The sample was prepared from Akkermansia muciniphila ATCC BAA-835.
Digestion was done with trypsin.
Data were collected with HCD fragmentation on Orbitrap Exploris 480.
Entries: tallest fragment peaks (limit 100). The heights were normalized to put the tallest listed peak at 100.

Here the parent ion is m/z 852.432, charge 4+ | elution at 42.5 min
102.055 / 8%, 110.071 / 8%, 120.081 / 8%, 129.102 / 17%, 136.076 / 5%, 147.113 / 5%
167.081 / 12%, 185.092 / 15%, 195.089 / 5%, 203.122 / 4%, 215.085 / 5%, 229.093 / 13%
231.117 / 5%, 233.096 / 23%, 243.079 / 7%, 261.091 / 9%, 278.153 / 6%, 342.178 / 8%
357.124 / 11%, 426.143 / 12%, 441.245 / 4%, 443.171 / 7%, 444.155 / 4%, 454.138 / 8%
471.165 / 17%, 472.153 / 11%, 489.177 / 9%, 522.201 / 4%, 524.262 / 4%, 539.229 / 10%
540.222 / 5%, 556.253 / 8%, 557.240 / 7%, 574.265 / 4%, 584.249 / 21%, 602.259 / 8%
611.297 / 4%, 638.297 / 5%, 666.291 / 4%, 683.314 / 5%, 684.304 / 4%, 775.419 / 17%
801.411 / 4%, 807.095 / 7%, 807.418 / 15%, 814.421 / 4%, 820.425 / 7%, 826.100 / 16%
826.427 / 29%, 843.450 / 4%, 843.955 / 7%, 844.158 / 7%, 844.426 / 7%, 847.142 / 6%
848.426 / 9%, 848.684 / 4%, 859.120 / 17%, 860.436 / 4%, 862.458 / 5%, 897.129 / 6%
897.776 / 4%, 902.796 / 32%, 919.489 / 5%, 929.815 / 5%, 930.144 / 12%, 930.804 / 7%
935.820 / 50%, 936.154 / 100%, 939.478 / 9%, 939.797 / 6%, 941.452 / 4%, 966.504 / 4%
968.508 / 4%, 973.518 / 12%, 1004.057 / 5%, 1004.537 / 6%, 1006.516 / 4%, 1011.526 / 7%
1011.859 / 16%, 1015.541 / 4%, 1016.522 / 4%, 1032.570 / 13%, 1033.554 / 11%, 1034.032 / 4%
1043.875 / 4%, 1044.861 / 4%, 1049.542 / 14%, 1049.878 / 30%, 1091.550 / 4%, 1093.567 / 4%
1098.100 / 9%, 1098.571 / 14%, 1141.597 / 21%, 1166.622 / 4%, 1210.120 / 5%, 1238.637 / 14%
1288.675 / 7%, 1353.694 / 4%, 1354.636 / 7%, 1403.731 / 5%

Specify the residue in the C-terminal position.
Lysine (K)

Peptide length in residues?
Residues: 30.

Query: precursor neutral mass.
3405.699 Da, which is the difference m/z − 1.00728 multiplied by 4.

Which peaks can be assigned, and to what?
y1: 147.113
y2: 278.153
y6: 775.419
y14++: 862.458
y17++: 1004.057
y18++: 1032.570
y20++: 1141.597
y21++: 1210.120
y21+++: 807.095
y22++: 1238.637
y22+++: 826.100
y23+++: 859.120
y24++: 1353.694
y24+++: 902.796
y25+++: 935.820
y26+++: 973.518
y27+++: 1011.526
y28+++: 1049.542
b2: 261.091
b4: 489.177
b5: 602.259
y1-H2O: 129.102
b2-H2O: 243.079
b3-H2O: 357.124
b4-H2O: 471.165
b4-NH3: 472.153
b5-H2O: 584.249
b6-H2O: 683.314
b6-NH3: 684.304
a1: 102.055
a2: 233.096
a5: 574.265
GH internal: 195.089
VM-CO internal: 203.122
NN internal: 229.093
VM internal: 231.117
NNI internal: 342.178
NNIV internal: 441.245
immonium H: 110.071
immonium F: 120.081
y22+++ iso1: 826.427
y25+++ iso1: 936.154
y27+++ iso1: 1011.859
y28+++ iso1: 1049.878

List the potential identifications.
* EMNNIVMVGHSMGGLITRFNNSTKPWTLMK, probability 99%

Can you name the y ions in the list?
y1, y2, y6, y14, y17, y18, y20, y21, y22, y23, y24, y25, y26, y27 and y28.

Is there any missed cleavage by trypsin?
1, namely after R18.

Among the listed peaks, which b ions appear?
b2, b4 and b5.